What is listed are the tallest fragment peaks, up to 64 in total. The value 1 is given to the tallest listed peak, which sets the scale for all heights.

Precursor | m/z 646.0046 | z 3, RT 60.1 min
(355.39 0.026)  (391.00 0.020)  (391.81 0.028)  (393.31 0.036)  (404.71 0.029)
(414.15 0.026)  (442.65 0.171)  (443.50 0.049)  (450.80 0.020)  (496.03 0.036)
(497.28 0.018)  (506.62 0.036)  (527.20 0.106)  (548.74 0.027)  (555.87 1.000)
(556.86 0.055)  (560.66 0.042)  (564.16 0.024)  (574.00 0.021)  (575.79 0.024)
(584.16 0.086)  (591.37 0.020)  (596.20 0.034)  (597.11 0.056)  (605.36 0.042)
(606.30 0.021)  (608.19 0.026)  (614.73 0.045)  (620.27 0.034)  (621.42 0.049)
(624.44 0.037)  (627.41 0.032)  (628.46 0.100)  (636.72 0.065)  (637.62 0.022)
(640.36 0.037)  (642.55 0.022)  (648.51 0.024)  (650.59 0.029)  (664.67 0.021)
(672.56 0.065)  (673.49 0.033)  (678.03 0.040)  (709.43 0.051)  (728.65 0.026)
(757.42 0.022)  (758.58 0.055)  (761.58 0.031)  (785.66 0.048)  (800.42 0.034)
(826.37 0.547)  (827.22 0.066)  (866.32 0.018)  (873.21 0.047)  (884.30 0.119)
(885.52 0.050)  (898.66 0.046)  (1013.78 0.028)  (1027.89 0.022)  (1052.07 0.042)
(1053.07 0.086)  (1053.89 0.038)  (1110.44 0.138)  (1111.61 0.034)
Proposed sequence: KVSPEVSVPEPDPAETVR
Match confidence: highly likely
Mods: none
Molecular formula: C84H138N22O30
Theoretical neutral mass: 1934.9949 Da
Error: -1.5 ppm
Explained intensity: 52%
Cleavages seen: 3 of 17
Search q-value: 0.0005
Peaks accounted for: 442.65 y8++; 527.20 b10++; 555.87 y10++; 605.36 y11++; 826.37 b8; 827.22 b8 M+1; 884.30 y8; 1110.44 y10; 1111.61 y10 M+1

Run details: The sample was obtained from Eubacterium maltosivorans. Sample conditions: material: cells; time: late exponential phase. Digestion: trypsin. The fragmentation method was CID, and the measurements were made on LTQ Orbitrap. The fragment scans are low resolution (about ±0.5 m/z).